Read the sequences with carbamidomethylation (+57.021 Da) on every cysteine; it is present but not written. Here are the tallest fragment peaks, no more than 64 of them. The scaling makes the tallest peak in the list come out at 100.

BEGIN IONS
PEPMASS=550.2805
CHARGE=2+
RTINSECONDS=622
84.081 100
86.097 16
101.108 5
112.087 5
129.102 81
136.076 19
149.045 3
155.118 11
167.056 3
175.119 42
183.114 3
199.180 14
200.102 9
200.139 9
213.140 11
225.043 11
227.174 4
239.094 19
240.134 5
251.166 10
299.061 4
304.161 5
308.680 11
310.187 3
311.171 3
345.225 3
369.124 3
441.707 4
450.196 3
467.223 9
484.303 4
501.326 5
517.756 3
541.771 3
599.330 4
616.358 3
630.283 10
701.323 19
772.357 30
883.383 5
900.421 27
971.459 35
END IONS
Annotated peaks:
Imm-K-NH3 84.081
a1 101.108
Imm-R-NH3 112.087
Imm-Y 136.076
y1 175.119
b2-NH3 183.114
int. AQ 200.102
b2 200.139
y2 304.161
b3-H2O 310.187
b3-NH3 311.171
y7-H2O++ 441.707
y3-NH3 450.196
y3 467.223
prec-NH3++ 541.771
y4 630.283
y5 701.323
y6 772.357
y7 900.421
y8 971.459
Best hit: KAQAAYYER
ID confidence: 0.99
Modifications: none
Molecular formula: C49H74N14O15
Precursor error: +0.6 ppm
Explained intensity: 60%
Bonds covered: 8 of 8
Source protein: Aminotransferase (SAMN04488557_1553, A0A1I7NC95)
Location: 76-84
Order not shown by the fragments: none

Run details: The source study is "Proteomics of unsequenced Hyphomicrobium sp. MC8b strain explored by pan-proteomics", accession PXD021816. Sampled organism(s): Hyphomicrobium sp. MC8b. The sample: strain: MC8b; material: cells; medium: mineral minimal medium; time: exponential phase; genome: PRJEB40967. Protein cleavage by trypsin. The mass spectrometer used for acquisition was Q Exactive HF.